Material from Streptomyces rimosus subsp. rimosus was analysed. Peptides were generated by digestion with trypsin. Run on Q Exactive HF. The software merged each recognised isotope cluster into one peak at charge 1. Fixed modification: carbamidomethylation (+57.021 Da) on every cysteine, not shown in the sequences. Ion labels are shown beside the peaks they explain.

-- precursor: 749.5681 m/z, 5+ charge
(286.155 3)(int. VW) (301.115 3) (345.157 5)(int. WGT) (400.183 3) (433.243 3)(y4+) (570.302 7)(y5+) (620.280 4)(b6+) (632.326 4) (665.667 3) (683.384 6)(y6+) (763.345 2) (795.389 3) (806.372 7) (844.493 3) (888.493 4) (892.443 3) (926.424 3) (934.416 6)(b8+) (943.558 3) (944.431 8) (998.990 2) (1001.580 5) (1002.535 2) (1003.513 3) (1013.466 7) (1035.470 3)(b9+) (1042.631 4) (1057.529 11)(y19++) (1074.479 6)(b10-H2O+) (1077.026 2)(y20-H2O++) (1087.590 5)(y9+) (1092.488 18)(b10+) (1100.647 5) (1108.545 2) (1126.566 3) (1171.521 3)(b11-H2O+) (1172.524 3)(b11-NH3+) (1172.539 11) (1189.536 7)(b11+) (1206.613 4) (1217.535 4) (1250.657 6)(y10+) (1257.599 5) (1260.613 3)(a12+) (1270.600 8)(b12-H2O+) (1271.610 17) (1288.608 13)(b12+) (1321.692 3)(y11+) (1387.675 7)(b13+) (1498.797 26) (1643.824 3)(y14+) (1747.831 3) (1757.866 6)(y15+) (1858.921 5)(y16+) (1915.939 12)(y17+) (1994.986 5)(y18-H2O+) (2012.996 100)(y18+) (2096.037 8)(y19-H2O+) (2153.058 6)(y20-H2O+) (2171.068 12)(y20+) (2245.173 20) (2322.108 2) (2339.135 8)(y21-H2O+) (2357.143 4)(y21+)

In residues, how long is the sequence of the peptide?
The peptide is 34 residues long.

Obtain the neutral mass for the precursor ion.
It is 3742.804 Da, since (m/z − 1.00728) × 5 gives that value.

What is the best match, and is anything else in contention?
- DGNPVHWQTGPVVWGTPGTNGQHAYYQLLHQGTK (prob. 0.99)

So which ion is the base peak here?
m/z: 2012.996 | Ion: y18+ | Description: the last 18 residues (PGTNGQHAYYQLLHQGTK), charge 1+

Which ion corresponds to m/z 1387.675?
Identity of m/z 1387.675: b13+ - the first 13 residues (DGNPVHWQTGPVV), charge 1+.

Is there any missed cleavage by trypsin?
Zero missed sites.